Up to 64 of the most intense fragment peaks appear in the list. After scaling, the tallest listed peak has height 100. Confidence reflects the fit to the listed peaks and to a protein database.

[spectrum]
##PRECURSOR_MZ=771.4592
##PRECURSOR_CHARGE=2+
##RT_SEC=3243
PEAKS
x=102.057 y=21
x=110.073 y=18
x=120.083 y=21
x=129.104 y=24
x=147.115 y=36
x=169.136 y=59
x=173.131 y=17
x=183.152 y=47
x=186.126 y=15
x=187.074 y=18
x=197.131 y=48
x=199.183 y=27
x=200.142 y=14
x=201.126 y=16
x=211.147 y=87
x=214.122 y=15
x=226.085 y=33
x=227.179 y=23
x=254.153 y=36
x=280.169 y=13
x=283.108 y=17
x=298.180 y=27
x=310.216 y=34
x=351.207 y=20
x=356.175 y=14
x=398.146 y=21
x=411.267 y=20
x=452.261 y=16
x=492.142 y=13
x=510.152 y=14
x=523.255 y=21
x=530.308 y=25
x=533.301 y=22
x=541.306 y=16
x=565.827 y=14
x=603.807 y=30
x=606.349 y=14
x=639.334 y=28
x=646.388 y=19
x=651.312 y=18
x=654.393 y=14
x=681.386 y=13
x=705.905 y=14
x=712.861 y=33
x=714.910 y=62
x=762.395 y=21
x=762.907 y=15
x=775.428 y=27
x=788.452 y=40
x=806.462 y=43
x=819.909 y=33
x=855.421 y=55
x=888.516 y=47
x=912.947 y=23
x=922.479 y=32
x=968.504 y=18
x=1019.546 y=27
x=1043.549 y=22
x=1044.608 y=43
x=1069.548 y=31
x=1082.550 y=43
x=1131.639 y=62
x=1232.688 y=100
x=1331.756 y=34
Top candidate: LPVTSGVIELGETVK (90%)
Mods: none; Explained intensity: 42%; Backbone bonds with an ion: 10 of 14; Precursor neutral mass: 1540.904 Da; Residues whose order the peaks leave open: G6-V7, G11-V14
Explained peaks:
102.06: immonium E
129.10: y1-18
147.12: y1
183.15: a2
211.15: b2
280.17: internal PVT-18
298.18: internal PVT
310.22: b3
411.27: b4
533.30: y5
541.31: internal PVTSGV
646.39: y6
654.39: b7
705.91: y14-18^2+
714.91: y14^2+
775.43: y7
888.52: y8
1044.61: y10
1131.64: y11
1232.69: y12
1331.76: y13
Looks chimeric with: QAVHAVSLPVGAVNISESYLEK (3+, m/z 771.09): b8 806.46, y7 855.42, y8 968.50, y9 1082.55

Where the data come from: Recorded for this sample: material: bacterial cells; medium: meat simulation medium; time: exponential growth phase. Proteolysis: trypsin. The peptide ions were fragmented by HCD; the mass spectrometer was Q Exactive HF-X.